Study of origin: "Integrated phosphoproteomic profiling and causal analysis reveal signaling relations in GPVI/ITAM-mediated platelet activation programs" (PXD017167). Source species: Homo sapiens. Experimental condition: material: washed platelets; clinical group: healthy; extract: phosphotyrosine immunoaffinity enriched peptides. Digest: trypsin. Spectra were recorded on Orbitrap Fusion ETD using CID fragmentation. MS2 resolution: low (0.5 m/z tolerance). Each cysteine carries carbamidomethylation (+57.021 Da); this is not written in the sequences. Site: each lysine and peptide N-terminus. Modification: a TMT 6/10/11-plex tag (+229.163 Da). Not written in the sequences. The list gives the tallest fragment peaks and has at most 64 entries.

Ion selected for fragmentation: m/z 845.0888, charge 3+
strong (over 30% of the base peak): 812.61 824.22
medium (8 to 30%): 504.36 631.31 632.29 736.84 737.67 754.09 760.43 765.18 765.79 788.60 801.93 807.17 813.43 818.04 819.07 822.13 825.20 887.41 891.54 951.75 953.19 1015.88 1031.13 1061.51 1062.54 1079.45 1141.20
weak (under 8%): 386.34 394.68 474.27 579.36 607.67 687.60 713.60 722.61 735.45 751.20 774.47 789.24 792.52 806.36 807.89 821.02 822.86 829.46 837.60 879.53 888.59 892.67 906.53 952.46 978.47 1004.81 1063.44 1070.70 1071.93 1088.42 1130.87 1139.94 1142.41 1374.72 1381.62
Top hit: EDSARVY[+79.9663]ENVGLMQQQK
Probability correct: 99%
Theoretical neutral mass: 2532.2449 Da; Share of listed intensity explained: 44%; From protein: Tyrosine-protein phosphatase non-receptor type 11 (PTPN11, Q06124); Species: Homo sapiens; Order not shown by the fragments: E1-D2, S3-R5, Y7-V10, Q16-K17
Identified fragments:
* 394.68 = b5^2+
* 474.27 = b2
* 504.36 = y2
* 632.29 = b4 or y3
* 736.84 = b10^2+
* 760.43 = y4
* 765.79 = b11^2+
* 812.61 = b12-H2O^2+
* 822.13 = b12^2+
* 824.22 = y11^2+
* 887.41 = b6 or b13^2+
* 891.54 = y5
* 892.67 = y5 13C
* 951.75 = y13^2+ or b14^2+
* 1015.88 = b15^2+
* 1061.51 = y7